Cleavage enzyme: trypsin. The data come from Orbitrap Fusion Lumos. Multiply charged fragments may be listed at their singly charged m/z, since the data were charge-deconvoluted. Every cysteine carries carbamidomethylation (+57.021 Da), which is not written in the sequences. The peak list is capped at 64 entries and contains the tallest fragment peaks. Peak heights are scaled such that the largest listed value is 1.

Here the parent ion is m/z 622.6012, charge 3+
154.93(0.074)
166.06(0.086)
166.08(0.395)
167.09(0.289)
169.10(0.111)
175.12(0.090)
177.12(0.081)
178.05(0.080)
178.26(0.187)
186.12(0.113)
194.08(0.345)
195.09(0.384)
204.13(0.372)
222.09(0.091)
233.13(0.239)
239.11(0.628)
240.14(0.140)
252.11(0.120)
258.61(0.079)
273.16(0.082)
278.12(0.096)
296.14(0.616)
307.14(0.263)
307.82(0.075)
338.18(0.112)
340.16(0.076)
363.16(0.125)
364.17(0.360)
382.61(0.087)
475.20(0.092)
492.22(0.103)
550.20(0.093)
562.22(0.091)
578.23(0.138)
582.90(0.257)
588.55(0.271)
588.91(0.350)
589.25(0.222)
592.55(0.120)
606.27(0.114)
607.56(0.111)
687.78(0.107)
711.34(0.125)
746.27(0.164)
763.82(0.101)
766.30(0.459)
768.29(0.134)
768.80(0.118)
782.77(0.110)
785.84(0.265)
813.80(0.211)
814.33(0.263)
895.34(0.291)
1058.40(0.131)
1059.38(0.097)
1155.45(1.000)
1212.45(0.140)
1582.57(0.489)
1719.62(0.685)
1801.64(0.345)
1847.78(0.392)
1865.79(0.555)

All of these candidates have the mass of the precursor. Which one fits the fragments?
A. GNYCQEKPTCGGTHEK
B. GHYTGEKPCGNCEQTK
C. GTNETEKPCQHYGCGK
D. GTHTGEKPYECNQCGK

Select D (GTHTGEKPYECNQCGK).

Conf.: firm
Fragment assignments: 186.12 is y2-H2O+, 204.13 is y2+, 278.12 is b3-H2O+, 296.14 is b3+, 340.16 is internal THT, 364.17 is y3+, 475.20 is y4-NH3+, 492.22 is y4+, 578.23 is y9++, 606.27 is y5+, 687.78 is b12++, 711.34 is b7+, 766.30 is y6+, 785.84 is y13++, 895.34 is y7+, 1058.40 is y8+, 1155.45 is y9+, 1865.79 is p+